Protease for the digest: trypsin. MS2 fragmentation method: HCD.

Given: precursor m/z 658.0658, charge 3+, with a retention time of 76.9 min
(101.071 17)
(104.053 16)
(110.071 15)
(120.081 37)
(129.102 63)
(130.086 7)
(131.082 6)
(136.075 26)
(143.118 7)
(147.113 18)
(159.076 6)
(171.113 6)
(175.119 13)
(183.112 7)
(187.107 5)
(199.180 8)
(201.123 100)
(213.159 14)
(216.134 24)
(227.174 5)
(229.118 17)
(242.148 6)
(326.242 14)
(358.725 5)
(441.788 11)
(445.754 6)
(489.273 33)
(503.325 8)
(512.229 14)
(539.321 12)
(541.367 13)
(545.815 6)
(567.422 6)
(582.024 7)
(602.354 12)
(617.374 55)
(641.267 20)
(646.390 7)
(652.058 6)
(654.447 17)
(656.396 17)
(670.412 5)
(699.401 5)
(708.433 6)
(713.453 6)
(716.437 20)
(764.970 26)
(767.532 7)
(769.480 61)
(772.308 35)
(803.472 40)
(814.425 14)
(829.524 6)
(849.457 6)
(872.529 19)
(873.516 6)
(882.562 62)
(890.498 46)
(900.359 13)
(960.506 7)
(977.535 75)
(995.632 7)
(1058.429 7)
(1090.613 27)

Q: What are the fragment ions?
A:
| m/z | ion |
|---|---|
| 129.102 | y1-H2O |
| 130.086 | y1-NH3 |
| 147.113 | y1 |
| 187.107 | internal SV |
| 199.180 | internal LL-CO |
| 201.123 | a2 |
| 213.159 | internal LV |
| 216.134 | internal SK |
| 227.174 | internal LL |
| 229.118 | b2 |
| 326.242 | internal LVL |
| 358.725 | y6++ |
| 441.788 | b8++ |
| 445.754 | y8++ |
| 489.273 | y9++ |
| 503.325 | y4 |
| 539.321 | b5-H2O |
| 545.815 | y10++ |
| 582.024 | y16+++ |
| 602.354 | y11++ |
| 617.374 | y5 |
| 652.058 | p-H2O+++ |
| 656.396 | b6 |
| 699.401 | y6-NH3 |
| 708.433 | y13++ |
| 716.437 | y6 |
| 764.970 | y14++ |
| 769.480 | b7 |
| 803.472 | y7 |
| 872.529 | y16++ |
| 882.562 | b8 |
| 890.498 | y8 |
| 960.506 | y9-NH3 |
| 977.535 | y9 |
| 995.632 | b9 |
| 1090.613 | y10 |

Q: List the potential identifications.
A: DISKLVLLLSSSVNSLRK
ID confidence: near certain, 99%